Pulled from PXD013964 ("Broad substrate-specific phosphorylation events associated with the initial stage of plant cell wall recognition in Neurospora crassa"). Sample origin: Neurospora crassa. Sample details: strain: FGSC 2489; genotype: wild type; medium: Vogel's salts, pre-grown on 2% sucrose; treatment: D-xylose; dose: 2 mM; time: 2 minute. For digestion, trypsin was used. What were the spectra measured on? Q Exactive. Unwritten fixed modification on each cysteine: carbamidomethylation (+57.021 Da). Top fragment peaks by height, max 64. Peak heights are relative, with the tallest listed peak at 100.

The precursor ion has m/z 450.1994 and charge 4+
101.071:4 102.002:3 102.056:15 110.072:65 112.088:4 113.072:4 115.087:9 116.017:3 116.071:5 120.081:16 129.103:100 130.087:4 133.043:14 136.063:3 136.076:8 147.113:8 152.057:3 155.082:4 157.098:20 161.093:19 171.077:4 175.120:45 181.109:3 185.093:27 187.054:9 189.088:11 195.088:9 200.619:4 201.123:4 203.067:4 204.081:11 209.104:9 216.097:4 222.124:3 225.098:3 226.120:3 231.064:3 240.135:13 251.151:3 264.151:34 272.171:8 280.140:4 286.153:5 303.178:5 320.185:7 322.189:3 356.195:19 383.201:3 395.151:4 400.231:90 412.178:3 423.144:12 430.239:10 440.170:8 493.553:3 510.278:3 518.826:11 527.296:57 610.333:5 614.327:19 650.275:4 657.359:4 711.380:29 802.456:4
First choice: CAAHLNEDDDEKPQR (0.90)
Mods: only the fixed ones
Mass error: -3.5 ppm
Matched intensity: 35%
Bond coverage: 4 of 14
Taxon: Neurospora crassa
Peak labels: {"101.071": "imm(Q)", "102.056": "imm(E)", "110.072": "imm(H)", "112.088": "imm(R-NH3)", "133.043": "a1", "175.120": "y1", "200.619": "y3++", "204.081": "a2", "280.140": "int AAH", "286.153": "y2-NH3", "303.178": "y2", "320.185": "y5-H2O++", "322.189": "int AHL", "383.201": "y3-NH3", "400.231": "y3", "412.178": "a4", "440.170": "b4", "650.275": "b6-NH3"}